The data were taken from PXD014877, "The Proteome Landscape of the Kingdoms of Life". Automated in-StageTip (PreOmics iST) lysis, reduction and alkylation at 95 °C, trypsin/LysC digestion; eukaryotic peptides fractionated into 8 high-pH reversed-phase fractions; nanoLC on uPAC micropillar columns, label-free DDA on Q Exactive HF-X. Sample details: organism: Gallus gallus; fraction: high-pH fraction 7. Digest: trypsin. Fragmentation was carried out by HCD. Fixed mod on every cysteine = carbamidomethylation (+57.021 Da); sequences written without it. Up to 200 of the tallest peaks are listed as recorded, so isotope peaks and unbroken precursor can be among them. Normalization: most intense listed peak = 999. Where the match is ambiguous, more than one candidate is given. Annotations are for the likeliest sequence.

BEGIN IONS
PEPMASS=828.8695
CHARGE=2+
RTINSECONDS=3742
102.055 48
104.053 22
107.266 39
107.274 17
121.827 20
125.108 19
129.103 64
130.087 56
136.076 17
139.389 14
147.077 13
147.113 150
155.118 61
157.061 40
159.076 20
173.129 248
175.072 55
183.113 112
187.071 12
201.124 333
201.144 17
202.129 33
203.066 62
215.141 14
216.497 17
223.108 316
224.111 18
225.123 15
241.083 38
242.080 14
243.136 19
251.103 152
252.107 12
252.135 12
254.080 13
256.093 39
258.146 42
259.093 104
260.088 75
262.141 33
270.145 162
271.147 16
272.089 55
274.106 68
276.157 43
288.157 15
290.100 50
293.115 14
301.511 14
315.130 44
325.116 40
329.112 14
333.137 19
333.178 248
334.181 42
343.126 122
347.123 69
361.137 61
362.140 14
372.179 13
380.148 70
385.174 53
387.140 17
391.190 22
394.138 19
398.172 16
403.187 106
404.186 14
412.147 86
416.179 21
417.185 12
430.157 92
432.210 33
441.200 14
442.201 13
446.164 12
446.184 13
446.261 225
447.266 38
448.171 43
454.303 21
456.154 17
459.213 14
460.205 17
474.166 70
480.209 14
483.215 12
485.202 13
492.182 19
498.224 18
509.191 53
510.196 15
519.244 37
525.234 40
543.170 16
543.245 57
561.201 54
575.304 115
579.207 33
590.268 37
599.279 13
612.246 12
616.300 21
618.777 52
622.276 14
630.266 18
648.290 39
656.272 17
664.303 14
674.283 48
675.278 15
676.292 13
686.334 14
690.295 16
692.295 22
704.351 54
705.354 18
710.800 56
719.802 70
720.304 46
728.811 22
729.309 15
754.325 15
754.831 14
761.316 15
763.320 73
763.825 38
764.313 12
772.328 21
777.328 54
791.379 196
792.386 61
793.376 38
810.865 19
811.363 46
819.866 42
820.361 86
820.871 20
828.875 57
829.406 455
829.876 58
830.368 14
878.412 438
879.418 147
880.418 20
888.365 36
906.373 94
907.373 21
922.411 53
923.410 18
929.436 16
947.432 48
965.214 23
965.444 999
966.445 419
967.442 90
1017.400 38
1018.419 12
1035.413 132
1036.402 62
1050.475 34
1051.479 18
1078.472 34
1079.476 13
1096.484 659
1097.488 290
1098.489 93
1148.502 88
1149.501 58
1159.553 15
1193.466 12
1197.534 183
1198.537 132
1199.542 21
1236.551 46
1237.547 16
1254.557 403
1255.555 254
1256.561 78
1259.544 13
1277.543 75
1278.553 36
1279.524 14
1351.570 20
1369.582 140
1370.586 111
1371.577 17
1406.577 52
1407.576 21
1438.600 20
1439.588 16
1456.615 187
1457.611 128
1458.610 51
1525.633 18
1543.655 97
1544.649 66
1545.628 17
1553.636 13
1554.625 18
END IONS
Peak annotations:
ion	m/z
y1	147.113
y2	276.157
y3	333.178
y4	446.261
y5	575.304
y6	704.351
y7	791.379
y8	878.412
y9	965.444
y10	1096.484
y11	1197.534
y12	1254.557
y13	1369.582
y14	1456.615
y14 2+	728.811
y15	1543.655
y15 2+	772.328
b2	201.124
b3	288.157
b4	403.187
b5	460.205
b7	692.295
y1-H2O	129.103
y1-NH3	130.087
y2-H2O	258.146
y6-H2O	686.334
y9-H2O	947.432
y10-H2O	1078.472
y11-H2O 2+	590.268
y12-H2O	1236.551
y12-H2O 2+	618.777
y13-H2O	1351.570
y13-H2O 2+	676.292
y14-H2O	1438.600
y14-H2O 2+	719.802
y15-H2O	1525.633
y15-H2O 2+	763.320
b2-H2O	183.113
b3-H2O	270.145
b4-H2O	385.174
b6-H2O	543.245
b7-H2O	674.283
b8-H2O	761.316
b12-H2O	1193.466
a2	173.129
a5	432.210
a7	664.303
precursor-H2O 2+	819.866
precursor-NH3 2+	820.361
internal-SS-CO	147.077
internal-SS-H2O	157.061
internal-GT	159.076
internal-SS	175.072
internal-GE	187.071
internal-SN(deam)	203.066
internal-EL-CO	215.141
internal-EL-H2O	225.123
internal-EE-H2O	241.083
internal-EL	243.136
internal-N(deam)GT-H2O	256.093
internal-EE	259.093
internal-SN(deam)G	260.088
internal-SSN(deam)-H2O	272.089
internal-N(deam)GT	274.106
internal-SSN(deam)	290.100
internal-SSN(deam)G	347.123
internal-SN(deam)GT	361.137
internal-EEL	372.179
internal-SEEL	459.213
immonium E	102.055
immonium M	104.053
b2 13C	202.129
b3-H2O 13C	271.147
y3 13C	334.181
internal-SN(deam)GT 13C	362.140
y4 13C	447.266
y6 13C	705.354
y14-H2O 2+ 13C	720.304
y14 2+ 13C	729.309
y15-H2O 2+ 13C	763.825
y7 13C	792.386
y8 13C	879.418
y8 13C2	880.418
y9 13C	966.445
y9 13C2	967.442
y10-H2O 13C	1079.476
y10 13C	1097.488
y10 13C2	1098.489
y11 13C	1198.537
y11 13C2	1199.542
y12-H2O 13C	1237.547
y12 13C	1255.555
y12 13C2	1256.561
y13 13C	1370.586
y14 13C	1457.611
y14 13C2	1458.610
y15 13C	1544.649
Interpretation: LSSN(deam)GTMSSSEELGEK
Certainty: 99%
Competing matches: n/a
Molecular formula: C65H109N17O31S
Calculated monoisotopic mass: 1655.7196 Da
Bond coverage: 15 of 15
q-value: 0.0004
Observed mass: 1655.724 Da
Order not fixed by the main ion series: none